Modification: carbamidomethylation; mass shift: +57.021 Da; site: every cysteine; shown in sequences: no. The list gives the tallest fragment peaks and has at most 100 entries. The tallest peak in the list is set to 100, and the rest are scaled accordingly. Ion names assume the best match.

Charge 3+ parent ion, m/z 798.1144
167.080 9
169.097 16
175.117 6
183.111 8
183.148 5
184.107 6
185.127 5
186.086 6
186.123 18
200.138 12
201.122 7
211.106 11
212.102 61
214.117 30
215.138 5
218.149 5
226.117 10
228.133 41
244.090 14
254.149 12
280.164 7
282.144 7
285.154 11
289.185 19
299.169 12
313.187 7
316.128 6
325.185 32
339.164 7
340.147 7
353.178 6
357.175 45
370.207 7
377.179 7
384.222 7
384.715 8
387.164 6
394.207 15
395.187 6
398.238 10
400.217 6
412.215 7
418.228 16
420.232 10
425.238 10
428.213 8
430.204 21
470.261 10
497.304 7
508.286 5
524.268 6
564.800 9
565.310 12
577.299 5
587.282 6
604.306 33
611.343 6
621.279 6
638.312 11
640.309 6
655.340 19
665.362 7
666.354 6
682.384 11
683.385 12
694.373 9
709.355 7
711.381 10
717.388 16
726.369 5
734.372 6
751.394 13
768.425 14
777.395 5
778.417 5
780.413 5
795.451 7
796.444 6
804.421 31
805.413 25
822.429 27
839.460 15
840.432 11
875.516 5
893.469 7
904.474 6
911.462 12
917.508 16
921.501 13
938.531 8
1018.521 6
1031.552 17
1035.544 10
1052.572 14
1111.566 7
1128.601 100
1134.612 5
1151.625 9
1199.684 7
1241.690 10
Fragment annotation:
218.149	y2
289.185	y3
418.228	y4
604.306	y5
717.388	y6
804.421	y7
917.508	y8
1031.552	y9
1128.601	y10
564.800	y10(2+)
1241.690	y11
228.133	b2
357.175	b3
470.261	b4
655.340	b6
768.425	b7
839.460	b8
938.531	b9
1052.572	b10
1151.625	b11
201.122	y2-17
400.217	y4-18
587.282	y5-17
394.207	y7-17(2+)
1111.566	y10-17
211.106	b2-17
339.164	b3-18
340.147	b3-17
524.268	b5-17
638.312	b6-17
751.394	b7-17
822.429	b8-17
921.501	b9-17
1035.544	b10-17
1134.612	b11-17
200.138	a2
184.107	int(PN-28)
185.127	int(IA)
186.086	int(AN)
186.123	int(VN-28)
212.102	int(PN)
214.117	int(VN)
244.090	int(NE)
285.154	int(AVN)
299.169	int(IAN)
313.187	int(VNV)
316.128	int(WE)
325.185	int(IPN)
370.207	int(ANLA)
384.222	int(AVNV)
387.164	int(WEA)
398.238	int(NLAV)
412.215	int(PNLS)
428.213	int(NEIA)
711.381	int(PNLSLW)
ID: LNEIANLAVNVIPNLSLWEAAK - 99%
PTMs: none | Bonds covered: 18 of 21 | Measured neutral mass: 2391.321 Da | Order not fixed by the main ion series: L1-N2, A5-N6, A21-K22

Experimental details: Peptides were produced with trypsin as the protease. MS/MS fragmentation: HCD.